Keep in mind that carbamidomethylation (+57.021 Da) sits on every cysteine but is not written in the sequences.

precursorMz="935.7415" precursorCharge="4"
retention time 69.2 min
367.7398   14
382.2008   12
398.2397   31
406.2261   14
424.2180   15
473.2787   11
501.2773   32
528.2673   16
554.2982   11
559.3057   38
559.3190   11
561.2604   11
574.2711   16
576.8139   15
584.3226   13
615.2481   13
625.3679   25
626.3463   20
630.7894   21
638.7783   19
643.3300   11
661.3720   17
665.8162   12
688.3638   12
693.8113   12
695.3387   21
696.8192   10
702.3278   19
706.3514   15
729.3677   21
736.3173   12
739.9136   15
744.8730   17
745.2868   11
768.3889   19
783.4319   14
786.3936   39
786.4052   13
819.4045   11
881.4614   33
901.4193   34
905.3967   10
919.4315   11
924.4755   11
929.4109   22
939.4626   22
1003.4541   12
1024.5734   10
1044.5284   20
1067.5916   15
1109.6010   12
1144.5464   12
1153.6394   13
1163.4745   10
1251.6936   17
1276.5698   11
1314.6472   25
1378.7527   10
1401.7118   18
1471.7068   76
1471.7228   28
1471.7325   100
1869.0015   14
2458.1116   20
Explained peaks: y4+ 406.2261 | y7+ 768.3889 | y8+ 881.4614 | y9+ 1044.5284 | y13+ 1471.7228 | b4+ 398.2397 | b7+ 625.3679 | b13+ 1251.6936
Proposed sequence: NLVAAGVADEVLVQVSYAIGVAEPCGLYINTFGTTK (confidence 0.60); other (confidence 0.40)
Precursor neutral mass: 3738.937 Da

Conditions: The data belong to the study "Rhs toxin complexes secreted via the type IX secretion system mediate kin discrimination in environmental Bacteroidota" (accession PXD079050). Sample source (organism): Chryseobacterium nematophagum. Sample details: material: culture supernatant (secreted proteins); time: overnight culture; extract: TCA precipitation. Protein digestion was performed with trypsin. The data come from timsTOF HT.